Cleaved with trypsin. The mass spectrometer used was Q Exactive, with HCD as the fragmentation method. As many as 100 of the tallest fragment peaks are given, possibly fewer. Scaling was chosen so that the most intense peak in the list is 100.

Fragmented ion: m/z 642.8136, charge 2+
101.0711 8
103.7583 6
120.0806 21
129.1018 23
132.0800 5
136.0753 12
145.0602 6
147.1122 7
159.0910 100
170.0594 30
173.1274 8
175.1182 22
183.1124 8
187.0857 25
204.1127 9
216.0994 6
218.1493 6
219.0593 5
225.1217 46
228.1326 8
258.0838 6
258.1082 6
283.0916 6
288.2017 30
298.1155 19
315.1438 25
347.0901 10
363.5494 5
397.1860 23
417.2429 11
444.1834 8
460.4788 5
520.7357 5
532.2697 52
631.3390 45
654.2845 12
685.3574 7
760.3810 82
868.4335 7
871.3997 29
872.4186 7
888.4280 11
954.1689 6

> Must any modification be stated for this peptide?
Yes - cyclisation to pyroglutamate on the N-terminus.

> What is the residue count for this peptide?
10 residues long.

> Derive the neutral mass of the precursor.
1283.613 Da, from (m/z − 1.00728) × 2.

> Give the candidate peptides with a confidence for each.
[Gln->pyro-Glu]-QVWQEVDELR, probability 99%

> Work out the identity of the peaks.
159.0910  W immonium
760.3810  y6
532.2697  y4
631.3390  y5
288.2017  y2
315.1438  int WQ
397.1860  b3
175.1182  y1
654.2845  b5
417.2429  y3
183.1124  a2
101.0711  Q immonium
444.1834  int WQE
258.1082  int QE